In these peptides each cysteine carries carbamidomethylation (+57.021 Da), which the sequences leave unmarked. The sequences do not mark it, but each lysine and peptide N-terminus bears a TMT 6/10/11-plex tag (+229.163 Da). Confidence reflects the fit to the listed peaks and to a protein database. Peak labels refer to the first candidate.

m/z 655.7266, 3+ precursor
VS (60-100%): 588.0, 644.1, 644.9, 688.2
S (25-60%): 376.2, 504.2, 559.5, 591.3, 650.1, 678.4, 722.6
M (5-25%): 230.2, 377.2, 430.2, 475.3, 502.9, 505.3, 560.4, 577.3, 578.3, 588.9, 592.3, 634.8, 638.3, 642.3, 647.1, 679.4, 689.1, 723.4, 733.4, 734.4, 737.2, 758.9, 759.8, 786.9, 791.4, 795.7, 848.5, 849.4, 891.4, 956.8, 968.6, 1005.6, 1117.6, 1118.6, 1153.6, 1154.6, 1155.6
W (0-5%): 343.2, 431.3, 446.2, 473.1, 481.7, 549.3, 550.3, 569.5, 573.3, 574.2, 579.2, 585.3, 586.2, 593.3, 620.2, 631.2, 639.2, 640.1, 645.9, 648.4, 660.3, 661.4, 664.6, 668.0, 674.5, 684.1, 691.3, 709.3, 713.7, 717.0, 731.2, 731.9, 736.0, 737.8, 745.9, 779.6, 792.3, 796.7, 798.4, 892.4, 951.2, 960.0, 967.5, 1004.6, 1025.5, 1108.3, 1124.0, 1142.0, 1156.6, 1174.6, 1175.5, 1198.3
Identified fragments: {"y1": 376.2, "y2": 504.2, "y3": 591.3, "y4": 678.4, "y5": 791.4, "y6": 848.5, "y12²⁺": 717.0, "b7": 891.4, "b8": 1004.6, "b8²⁺": 502.9, "b9": 1117.6, "b9²⁺": 559.5, "b10²⁺": 588.0, "b11²⁺": 644.1, "b12²⁺": 688.2, "b14²⁺": 795.7, "y4-H2O": 660.3, "b13-H2O²⁺": 722.6, "y13-NH3²⁺ or y13-H2O²⁺": 758.9, "precursor-H2O³⁺": 650.1, "y1 isotope": 377.2, "y3 isotope": 592.3, "y6 isotope": 849.4}
Suggested sequence: TTTTTGVLLGISSQK
Certainty: 0.99
Modifications: only the fixed ones
Formula: C80[13C]8H155N19[15N]2O28
Monoisotopic mass: 1964.1560 Da
Mass error: +1.0 ppm
Bond coverage: 9 of 14
Source protein: Laminin subunit alpha-2 (LAMA2, P24043)
Residues: 2970-2984
Precursor neutral mass: 1964.158 Da
Order not fixed by the main ion series: T1-T3, T4-V7

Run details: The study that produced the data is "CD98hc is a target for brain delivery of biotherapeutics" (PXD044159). The biological material was derived from Homo sapiens. Protein cleavage by trypsin. Peptides were fragmented with CID and the spectra were recorded on Orbitrap Fusion. Fragments were measured at unit resolution, so match them within 0.5 m/z.